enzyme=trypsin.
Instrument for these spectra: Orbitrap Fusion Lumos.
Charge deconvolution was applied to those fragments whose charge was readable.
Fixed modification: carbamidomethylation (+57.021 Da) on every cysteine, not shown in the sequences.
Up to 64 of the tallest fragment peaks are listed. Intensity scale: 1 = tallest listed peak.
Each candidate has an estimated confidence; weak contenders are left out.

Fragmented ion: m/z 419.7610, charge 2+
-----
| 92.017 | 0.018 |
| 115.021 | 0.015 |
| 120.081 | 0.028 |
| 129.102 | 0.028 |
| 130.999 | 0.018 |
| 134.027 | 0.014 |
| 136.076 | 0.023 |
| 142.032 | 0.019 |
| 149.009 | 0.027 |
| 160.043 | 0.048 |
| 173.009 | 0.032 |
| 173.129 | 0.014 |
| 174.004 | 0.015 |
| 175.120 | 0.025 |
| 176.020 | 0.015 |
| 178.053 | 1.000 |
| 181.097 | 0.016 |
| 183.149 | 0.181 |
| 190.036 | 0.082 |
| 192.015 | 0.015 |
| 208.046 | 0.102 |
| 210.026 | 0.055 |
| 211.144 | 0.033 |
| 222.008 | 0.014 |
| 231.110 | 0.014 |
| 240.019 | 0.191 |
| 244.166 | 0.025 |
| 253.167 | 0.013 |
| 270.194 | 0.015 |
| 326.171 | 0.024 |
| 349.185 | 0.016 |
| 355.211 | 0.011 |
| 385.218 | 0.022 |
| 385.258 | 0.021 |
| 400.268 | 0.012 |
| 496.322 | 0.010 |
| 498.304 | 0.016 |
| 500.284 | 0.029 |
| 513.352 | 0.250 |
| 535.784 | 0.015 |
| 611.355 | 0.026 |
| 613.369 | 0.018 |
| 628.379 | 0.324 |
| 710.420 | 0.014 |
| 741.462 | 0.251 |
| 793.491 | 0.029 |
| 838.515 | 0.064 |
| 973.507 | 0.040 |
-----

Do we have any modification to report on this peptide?
No reportable modification.

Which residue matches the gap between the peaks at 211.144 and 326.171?
The spacing comes out at 115.027. That corresponds to aspartate (D), residue mass 115.027.

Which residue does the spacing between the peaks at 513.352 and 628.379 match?
It works out to 115.027, which fits aspartate (D) (residue mass 115.027).

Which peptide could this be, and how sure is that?
PLDLRPK, probability 98%

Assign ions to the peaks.
y2 244.166; y3 400.268; y4 513.352; y5 628.379; y6 741.462; b2 211.144; b3 326.171; y1-H2O 129.102; y4-NH3 496.322; y5-NH3 611.355; a2 183.149; parent 838.515; int(DLR) 385.218; int(LDLR) 498.304